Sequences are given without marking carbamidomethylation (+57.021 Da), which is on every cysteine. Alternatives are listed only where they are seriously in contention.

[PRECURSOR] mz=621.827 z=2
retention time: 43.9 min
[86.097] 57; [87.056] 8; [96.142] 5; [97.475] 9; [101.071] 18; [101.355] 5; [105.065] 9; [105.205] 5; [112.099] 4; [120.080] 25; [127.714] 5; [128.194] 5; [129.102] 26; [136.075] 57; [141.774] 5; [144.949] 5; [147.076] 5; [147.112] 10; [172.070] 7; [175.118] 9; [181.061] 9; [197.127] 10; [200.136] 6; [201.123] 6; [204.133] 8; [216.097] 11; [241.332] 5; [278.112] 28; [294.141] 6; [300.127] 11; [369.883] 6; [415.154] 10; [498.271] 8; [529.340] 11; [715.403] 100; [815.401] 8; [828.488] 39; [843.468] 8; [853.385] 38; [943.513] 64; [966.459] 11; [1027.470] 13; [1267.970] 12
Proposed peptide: NGQDIGELQLR
Reliability: confident
Explained intensity: 47%
Measured neutral mass: 1241.639 Da
Order not fixed by the main ion series: N1-G2, G6-E7, L8-L10
Labelled peaks:
86.097  immonium L/I
87.056  a1
101.071  immonium Q
172.070  b2
175.118  y1
300.127  b3
415.154  b4
529.340  y4
715.403  y6
828.488  y7
943.513  y8

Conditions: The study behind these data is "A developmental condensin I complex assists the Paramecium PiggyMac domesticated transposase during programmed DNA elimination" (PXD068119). The specimen is from Paramecium tetraurelia. Proximity-labelled proteins separated in gel; plugs destained, reduced (DTT), alkylated (IAA), trypsin digested, ZipTip desalted; nano-LC C18 98-min gradient on Q Exactive Plus, positive mode, Top20 HCD DDA. Digestion enzyme: trypsin.